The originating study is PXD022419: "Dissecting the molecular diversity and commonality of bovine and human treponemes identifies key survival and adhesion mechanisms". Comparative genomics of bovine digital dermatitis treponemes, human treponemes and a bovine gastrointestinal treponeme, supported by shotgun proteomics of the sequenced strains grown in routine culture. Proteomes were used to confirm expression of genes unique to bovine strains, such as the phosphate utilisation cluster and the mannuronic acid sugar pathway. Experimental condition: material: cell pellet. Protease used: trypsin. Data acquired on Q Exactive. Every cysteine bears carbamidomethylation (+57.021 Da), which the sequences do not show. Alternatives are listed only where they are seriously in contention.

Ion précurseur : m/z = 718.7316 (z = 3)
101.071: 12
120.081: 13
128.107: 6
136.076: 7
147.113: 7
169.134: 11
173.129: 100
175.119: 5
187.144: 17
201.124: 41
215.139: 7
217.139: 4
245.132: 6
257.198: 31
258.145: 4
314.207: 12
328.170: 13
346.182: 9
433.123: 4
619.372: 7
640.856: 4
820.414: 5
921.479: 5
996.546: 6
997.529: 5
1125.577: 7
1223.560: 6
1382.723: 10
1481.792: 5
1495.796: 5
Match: TVLMTILSGLETEFSGTVKK [90%]
PTMs: none | Theoretical neutral mass: 2153.1654 Da | Intensity explained: 80% | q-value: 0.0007 | Residues whose order the peaks leave open: T1-V2, M4-I6, S8-L10, T12-F14, S15-K19
Interpreted peaks:
- a2, 173.129
- b2, 201.124
- y2-H2O, 257.198
- internal-TI-CO, 187.144
- internal-LMT-H2O, 328.170
- immonium F, 120.081
- b3, 314.207
- y13, 1382.723
- internal-LMT, 346.182
- internal-TI, 215.139
- y1, 147.113
- y6, 619.372
- y10, 1125.577
- internal-LM, 245.132
- y9, 996.546
- y14, 1495.796
- internal-LM-CO, 217.139
- internal-LSG, 258.145